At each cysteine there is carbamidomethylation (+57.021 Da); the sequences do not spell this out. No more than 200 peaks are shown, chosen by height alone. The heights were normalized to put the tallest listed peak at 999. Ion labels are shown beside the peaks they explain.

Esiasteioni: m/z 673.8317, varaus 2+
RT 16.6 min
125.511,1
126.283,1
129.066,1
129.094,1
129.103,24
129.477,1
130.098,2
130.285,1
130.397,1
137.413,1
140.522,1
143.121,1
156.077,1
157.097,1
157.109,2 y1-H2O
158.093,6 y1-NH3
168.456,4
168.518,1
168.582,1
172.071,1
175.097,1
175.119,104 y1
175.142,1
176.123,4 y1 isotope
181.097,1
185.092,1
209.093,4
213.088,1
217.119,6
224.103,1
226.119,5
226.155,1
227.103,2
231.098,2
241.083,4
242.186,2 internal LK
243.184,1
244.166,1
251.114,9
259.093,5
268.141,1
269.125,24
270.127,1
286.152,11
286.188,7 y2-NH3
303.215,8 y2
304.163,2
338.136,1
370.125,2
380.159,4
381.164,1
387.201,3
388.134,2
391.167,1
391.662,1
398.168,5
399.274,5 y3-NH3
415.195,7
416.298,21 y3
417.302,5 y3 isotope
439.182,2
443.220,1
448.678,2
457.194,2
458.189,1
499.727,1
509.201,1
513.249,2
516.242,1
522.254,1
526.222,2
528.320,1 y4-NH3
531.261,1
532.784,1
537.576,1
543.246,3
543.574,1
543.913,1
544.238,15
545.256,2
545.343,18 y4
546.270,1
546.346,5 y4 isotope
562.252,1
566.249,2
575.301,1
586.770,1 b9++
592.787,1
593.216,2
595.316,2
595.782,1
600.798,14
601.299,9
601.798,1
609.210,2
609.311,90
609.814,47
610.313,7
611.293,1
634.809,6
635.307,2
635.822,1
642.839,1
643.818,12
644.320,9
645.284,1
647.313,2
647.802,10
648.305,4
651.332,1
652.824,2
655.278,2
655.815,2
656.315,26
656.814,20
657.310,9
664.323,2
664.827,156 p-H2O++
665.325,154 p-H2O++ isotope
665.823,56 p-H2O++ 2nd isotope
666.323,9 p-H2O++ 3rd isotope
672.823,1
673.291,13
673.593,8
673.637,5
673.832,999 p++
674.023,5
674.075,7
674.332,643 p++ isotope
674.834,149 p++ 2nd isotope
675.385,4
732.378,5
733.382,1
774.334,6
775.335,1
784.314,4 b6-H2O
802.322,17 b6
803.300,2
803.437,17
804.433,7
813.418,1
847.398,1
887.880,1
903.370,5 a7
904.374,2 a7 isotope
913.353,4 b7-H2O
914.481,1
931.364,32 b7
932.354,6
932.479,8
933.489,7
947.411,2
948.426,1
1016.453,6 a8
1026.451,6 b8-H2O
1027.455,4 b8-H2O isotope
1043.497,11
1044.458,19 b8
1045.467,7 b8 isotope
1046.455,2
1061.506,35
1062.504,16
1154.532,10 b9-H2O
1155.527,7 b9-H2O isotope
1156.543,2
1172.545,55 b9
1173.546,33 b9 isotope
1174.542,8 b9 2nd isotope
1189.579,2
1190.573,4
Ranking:
1) IHM[+15.9949]QEM[+15.9949]ELKR: 50%
2) EEELRKEEER: 20%
Another sequence also explains some of the peaks.

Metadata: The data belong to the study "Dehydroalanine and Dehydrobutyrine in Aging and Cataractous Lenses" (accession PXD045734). Material from Homo sapiens was analysed. Experimental condition: material: lens fiber cells; extract: urea-insoluble fraction. Enzyme used for proteolysis: trypsin. The instrument was Q Exactive, and the fragmentation method was HCD.